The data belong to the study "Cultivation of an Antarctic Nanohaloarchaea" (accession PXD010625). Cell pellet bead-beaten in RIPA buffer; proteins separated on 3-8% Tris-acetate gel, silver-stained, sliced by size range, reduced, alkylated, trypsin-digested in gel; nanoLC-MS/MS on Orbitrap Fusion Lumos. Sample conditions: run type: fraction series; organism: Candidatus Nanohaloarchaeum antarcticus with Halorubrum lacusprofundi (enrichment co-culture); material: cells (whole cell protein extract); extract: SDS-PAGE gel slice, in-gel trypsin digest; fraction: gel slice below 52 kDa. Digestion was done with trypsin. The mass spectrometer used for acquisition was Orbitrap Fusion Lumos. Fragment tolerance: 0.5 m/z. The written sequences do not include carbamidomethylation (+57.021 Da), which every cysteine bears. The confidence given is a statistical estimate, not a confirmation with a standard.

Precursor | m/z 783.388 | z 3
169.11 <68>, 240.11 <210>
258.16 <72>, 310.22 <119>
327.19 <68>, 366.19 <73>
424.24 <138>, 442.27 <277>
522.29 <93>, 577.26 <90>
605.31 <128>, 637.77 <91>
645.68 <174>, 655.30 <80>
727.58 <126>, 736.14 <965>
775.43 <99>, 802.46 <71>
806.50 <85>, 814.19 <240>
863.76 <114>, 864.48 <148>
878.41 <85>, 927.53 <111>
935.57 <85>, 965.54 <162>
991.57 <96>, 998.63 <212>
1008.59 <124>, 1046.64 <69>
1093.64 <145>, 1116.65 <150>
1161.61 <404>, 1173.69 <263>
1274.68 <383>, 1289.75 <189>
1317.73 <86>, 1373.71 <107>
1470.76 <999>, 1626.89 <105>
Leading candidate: EQSDYVGVPVTGPFKAEAYKY (confidence 99%)
Calculated monoisotopic mass: 2347.1372 Da
Explained intensity: 61%
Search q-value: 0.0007
Order taken from the database: E1-Q2, S3-Y5, G7-V8, P13-Y19, K20-Y21
Peak labels:
1470.76 → y13
736.14 → y13^2+
1274.68 → y11
442.27 → b4-18
1173.69 → y10
814.19 → y15^2+
240.11 → b2-18
1116.65 → y9
605.31 → b5-18
310.22 → y2
863.76 → y16^2+
1373.71 → y12
1626.89 → y15
637.77 → y11^2+
878.41 → b8
655.30 → y5-18
258.16 → b2
327.19 → b3-18